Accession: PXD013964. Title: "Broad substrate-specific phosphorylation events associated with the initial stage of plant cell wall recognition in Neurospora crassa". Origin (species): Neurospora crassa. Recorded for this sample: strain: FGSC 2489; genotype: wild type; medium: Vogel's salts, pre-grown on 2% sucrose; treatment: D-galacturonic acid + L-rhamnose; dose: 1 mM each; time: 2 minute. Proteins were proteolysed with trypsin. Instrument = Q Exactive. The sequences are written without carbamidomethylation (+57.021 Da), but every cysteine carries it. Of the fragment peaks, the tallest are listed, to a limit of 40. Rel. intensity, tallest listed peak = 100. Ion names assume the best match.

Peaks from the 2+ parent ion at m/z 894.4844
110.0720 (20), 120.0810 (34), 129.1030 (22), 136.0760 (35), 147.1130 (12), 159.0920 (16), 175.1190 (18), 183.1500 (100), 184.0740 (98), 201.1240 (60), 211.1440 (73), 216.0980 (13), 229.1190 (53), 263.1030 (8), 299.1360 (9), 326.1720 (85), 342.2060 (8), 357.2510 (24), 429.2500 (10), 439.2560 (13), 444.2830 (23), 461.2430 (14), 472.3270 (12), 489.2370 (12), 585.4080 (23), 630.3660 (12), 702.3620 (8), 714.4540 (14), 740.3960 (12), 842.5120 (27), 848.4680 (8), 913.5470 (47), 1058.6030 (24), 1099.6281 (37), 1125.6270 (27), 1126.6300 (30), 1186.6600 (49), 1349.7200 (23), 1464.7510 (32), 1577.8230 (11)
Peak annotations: 472.3270 [y4], 585.4080 [y5], 714.4540 [y6], 842.5120 [y7], 913.5470 [y8], 1099.6281 [y9], 1186.6600 [y10], 1349.7200 [y11], 1464.7510 [y12], 1577.8230 [y13], 211.1440 [b2], 439.2560 [b4], 183.1500 [a2], 201.1240 [internal ID-CO], 229.1190 [internal ID], 326.1720 [internal PID], 489.2370 [internal PIDY], 136.0760 [imm. Y], 159.0920 [imm. W]
Likeliest peptide: IPIDYSWAQELGLIR(+14.02)
Estimated probability: 0.15
Other contenders: IPIDYSWAQE(+14.02)LGLIR (0.15)
These differ only in where the modification sits.
Measured neutral mass: 1786.954 Da